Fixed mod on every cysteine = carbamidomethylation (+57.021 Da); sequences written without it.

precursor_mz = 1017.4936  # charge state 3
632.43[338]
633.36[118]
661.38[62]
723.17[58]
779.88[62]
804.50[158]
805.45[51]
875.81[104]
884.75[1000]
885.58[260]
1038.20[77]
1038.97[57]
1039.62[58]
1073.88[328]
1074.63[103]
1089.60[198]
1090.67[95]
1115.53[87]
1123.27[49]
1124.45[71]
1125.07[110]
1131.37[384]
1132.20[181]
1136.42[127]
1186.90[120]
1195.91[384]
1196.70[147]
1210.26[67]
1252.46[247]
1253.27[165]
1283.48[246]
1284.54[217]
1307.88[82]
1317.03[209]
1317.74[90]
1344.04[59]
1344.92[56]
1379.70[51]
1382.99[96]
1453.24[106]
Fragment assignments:
632.43	y6
804.50	y8
1089.60	y11
723.17	y14^2
779.88	y15^2
884.75	y17^2
1131.37	y21^2
1195.91	y22^2
1252.46	y23^2
1317.03	y24^2
661.38	b6
1136.42	b10
1283.48	b11
1038.20	b18^2
1210.26	b22^2
1073.88	y20^2 or b19^2
633.36	y6 13C
805.45	y8 13C
1090.67	y11 13C
1284.54	b11 13C
First choice: GVMMELEDCAFPLLHSMIATGDPAVAFK, probability 0.99
Mods: only the fixed ones
Formula: C135H212N32O40S4
Monoisotopic mass: 3049.4421 Da
Precursor mass error: +5.5 ppm
Intensity explained: 68%
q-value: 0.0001
From protein: Malate dehydrogenase (mdh, P61973)
Residues: 54-81
Precursor neutral mass: 3049.459 Da

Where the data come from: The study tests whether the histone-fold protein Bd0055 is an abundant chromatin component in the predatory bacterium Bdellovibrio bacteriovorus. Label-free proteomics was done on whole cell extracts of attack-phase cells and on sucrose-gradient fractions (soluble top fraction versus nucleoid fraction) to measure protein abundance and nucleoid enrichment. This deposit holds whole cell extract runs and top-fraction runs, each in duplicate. Experimental condition: organism: Bdellovibrio bacteriovorus; material: cells; extract: sucrose gradient top fraction (soluble cytosolic proteins); method: LTQ Orbitrap Velos, CID, 120 min stepped gradient. Protease used: trypsin. Fragmented by CID. MS2 resolution: low (0.5 m/z tolerance).